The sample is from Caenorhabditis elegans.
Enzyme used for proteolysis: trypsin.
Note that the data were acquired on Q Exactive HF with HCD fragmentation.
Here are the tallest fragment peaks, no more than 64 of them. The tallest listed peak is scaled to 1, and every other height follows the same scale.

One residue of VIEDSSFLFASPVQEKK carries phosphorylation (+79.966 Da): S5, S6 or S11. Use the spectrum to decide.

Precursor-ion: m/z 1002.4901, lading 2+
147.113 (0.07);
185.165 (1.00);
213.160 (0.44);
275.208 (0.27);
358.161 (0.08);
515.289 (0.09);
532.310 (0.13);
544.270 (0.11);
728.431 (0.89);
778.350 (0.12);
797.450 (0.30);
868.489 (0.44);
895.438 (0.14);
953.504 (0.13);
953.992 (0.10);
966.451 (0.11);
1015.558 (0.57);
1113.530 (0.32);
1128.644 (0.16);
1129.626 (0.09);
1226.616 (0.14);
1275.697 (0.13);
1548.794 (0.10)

The site is S11, and the peptide is written VIEDSSFLFAS[Phospho]PVQEKK. Evidence: y7 at 895.438, y9 at 1113.530 and y10 at 1226.616. Fits S11. Does not fit S6. Ion evidence (y7 at 895.438, y9 at 1113.530 and y10 at 1226.616) fits S11, not S5.

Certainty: almost certain, 99%
Peak annotations:
* 147.113 = y1
* 275.208 = y2
* 532.310 = y4
* 728.431 = y6
* 895.438 = y7
* 1113.530 = y9
* 1226.616 = y10
* 213.160 = b2
* 515.289 = y4-NH3
* 797.450 = y7-H3PO4
* 868.489 = y8-H3PO4
* 1015.558 = y9-H3PO4
* 1128.644 = y10-H3PO4
* 1275.697 = y11-H3PO4
* 185.165 = a2
* 953.504 = parent-H3PO4++
* 358.161 = int(IED)